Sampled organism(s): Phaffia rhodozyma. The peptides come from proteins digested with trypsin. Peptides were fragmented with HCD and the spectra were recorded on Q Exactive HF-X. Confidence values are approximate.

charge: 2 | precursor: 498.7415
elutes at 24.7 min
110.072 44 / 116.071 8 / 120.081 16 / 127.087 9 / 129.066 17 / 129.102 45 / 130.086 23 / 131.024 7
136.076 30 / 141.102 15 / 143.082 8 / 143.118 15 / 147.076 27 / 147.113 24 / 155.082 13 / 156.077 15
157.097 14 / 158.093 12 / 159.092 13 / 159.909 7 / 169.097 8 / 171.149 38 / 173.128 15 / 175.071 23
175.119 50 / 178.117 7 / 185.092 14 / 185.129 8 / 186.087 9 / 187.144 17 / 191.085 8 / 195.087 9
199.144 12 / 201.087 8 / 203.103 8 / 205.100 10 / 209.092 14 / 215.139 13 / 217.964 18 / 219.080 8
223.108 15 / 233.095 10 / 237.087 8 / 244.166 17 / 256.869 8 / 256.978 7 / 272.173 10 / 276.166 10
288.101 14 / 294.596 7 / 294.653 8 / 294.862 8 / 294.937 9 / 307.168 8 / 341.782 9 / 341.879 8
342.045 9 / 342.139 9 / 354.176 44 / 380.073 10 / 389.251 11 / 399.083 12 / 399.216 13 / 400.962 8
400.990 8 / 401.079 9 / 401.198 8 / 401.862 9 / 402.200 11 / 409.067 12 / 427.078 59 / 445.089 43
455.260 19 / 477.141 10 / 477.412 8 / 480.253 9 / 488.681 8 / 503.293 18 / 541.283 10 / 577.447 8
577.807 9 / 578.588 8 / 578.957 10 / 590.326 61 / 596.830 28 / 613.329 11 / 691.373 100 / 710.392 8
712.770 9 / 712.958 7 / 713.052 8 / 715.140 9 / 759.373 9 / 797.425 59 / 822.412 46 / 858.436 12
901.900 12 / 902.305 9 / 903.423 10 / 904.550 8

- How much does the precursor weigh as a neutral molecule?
  It is 995.468 Da, since (m/z − 1.00728) × 2 gives that value.

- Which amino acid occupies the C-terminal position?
  That is arginine (R).

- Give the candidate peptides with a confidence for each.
  1) SSMTSNLTR (secure, 99%)

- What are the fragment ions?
  147.076 a2, 158.093 y1-NH3, 175.071 b2, 175.119 y1, 276.166 y2, 288.101 b3-H2O, 389.251 y3, 503.293 y4, 590.326 y5, 691.373 y6, 822.412 y7